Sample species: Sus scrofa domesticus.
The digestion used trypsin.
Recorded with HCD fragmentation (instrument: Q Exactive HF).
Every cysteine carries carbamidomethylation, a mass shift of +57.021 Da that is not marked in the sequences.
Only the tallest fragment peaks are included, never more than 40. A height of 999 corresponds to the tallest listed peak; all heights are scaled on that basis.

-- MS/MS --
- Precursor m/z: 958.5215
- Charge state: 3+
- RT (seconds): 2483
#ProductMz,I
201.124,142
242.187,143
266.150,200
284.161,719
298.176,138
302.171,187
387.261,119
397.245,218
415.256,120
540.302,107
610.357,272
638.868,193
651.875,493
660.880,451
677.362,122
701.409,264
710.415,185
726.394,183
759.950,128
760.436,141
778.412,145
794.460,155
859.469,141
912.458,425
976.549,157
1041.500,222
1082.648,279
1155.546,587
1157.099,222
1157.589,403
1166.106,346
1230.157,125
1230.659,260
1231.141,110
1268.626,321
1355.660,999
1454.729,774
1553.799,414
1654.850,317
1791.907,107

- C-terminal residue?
  Arginine, R.

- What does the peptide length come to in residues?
  The peptide is 25 residues long.

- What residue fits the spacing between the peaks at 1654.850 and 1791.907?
  Peak-to-peak difference 137.057; matches histidine (H), residue mass 137.059.

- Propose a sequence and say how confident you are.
  VTTLKPTVLEHTVVSLNEGEQYLFR (0.99)

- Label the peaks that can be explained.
  201.124 [b2] | 242.187 [internal LK] | 284.161 [b3-H2O] | 298.176 [internal PTV] | 302.171 [b3] | 387.261 [a4] | 397.245 [b4-H2O] | 415.256 [b4] | 540.302 [internal PTVLE] | 610.357 [b11^2] | 651.875 [b12-H2O^2] | 660.880 [b12^2] | 677.362 [internal PTVLEH] | 701.409 [b13-H2O^2] | 710.415 [b13^2] | 726.394 [y5] | 759.950 [b14^2] | 794.460 [b15-H2O^2] | 912.458 [y7] | 1041.500 [y8] | 1082.648 [b10] | 1155.546 [y9] | 1157.099 [y20-H2O^2] | 1157.589 [y20-NH3^2] | 1166.106 [y20^2] | 1230.157 [y21^2] | 1230.659 [y21^2+i] | 1268.626 [y10] | 1355.660 [y11] | 1454.729 [y12] | 1553.799 [y13] | 1654.850 [y14] | 1791.907 [y15]